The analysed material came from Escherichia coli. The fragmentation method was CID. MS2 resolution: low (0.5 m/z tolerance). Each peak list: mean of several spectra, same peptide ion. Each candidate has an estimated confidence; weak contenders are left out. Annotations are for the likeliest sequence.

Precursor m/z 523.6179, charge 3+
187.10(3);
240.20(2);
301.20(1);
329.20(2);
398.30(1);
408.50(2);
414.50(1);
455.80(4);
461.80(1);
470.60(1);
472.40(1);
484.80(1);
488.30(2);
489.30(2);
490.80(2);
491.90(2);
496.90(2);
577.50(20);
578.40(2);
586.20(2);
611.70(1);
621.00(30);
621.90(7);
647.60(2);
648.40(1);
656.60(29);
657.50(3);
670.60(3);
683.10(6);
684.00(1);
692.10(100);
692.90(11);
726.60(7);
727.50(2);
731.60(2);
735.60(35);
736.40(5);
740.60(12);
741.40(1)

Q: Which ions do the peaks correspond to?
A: 577.50 (y10^2), 621.00 (y11^2 +S), 656.60 (y12^2 +A), 692.10 (y13^2 +A), 735.60 (y14^2 +S), 187.10 (b2 +VS), 683.10 (y13-H2O^2), 726.60 (y14-H2O^2), 240.20 (b3-H2O)

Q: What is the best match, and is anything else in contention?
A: VSAASPLTQKPDQAR
Probability: 0.99
Runners-up: none

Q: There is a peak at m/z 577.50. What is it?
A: You are looking at y10^2 at m/z 577.50, which corresponds to the last 10 residues (PLTQKPDQAR), charge 2+.

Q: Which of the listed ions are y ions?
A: y10, y11, y12, y13 and y14.